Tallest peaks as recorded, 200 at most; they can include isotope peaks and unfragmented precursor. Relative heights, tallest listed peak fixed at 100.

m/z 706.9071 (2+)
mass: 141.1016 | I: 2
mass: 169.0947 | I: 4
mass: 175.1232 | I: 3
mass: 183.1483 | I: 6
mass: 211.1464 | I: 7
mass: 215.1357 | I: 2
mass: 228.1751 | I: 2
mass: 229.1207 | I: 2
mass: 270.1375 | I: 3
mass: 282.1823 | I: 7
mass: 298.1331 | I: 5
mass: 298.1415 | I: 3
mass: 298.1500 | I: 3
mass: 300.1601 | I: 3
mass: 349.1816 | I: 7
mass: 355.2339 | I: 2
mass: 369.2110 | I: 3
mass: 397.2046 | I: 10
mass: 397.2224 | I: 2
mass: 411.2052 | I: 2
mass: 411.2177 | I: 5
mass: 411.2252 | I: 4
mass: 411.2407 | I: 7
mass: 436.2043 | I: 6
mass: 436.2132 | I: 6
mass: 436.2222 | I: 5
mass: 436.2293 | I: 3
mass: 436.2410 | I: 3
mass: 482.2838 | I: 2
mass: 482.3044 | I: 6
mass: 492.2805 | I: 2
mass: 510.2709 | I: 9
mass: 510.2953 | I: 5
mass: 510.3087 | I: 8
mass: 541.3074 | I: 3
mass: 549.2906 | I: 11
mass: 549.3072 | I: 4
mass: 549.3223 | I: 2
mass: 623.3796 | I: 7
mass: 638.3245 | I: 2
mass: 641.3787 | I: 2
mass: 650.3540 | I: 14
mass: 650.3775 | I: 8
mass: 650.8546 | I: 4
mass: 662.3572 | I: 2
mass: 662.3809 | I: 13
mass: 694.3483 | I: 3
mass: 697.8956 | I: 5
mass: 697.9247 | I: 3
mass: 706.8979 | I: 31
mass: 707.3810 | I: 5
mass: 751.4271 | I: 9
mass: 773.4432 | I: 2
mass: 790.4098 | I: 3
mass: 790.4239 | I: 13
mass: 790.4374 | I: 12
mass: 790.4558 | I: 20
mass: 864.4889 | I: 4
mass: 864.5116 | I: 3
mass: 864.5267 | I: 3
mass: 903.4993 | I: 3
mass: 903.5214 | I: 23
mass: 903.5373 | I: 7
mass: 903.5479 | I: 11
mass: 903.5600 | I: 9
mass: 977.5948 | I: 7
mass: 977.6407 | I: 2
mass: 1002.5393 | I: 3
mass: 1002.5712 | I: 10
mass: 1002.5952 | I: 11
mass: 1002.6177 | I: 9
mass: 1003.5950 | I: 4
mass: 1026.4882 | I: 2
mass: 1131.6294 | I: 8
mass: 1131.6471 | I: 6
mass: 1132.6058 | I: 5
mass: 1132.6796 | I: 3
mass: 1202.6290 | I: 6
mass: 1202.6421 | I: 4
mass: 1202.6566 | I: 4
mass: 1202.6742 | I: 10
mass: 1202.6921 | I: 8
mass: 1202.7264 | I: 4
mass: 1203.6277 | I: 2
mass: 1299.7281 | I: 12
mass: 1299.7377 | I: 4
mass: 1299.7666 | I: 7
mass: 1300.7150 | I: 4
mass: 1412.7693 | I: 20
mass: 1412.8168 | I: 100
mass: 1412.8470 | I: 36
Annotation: 183.1483 [a2], 211.1464 [b2], 282.1823 [b3], 298.1415 [PAE internal], 349.1816 [y3], 355.2339 [IQL internal], 411.2252 [b4], 436.2132 [y4], 492.2805 [b5-H2O], 510.2953 [b5], 549.3072 [y5], 623.3796 [b6], 650.3775 [y12++], 662.3809 [y6], 697.8956 [precursor-H2O++], 751.4271 [b7], 790.4374 [y7], 864.5116 [b8], 903.5214 [y8], 977.5948 [b9], 1002.5952 [y9], 1003.5950 [y9 13C], 1131.6294 [y10], 1202.6742 [y11], 1299.7281 [y12], 1412.8168 [precursor]
Call: LPAEVIQLLSSSR
Confidence in the match: 99%
Next best: -
Molecular formula: C62H109N17O20 | Calculated monoisotopic mass: 1411.8035 Da | Matched intensity: 42% | Backbone bonds with an ion: 10 of 12 | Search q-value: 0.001 | Organism: Opisthorchis viverrini | Measured neutral mass: 1411.800 Da | Residues the ladder does not order: S11-R13

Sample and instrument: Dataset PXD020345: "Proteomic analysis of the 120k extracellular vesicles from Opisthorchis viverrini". The analysed material came from Opisthorchis viverrini. Sample details: material: 120k extracellular vesicles from adult worm excretory/secretory products; medium: RPMI 1640 with 1% glucose; extract: surface peptides (trypsin shaving). The protease used was trypsin. Tandem mass spectra were obtained on TripleTOF 6600.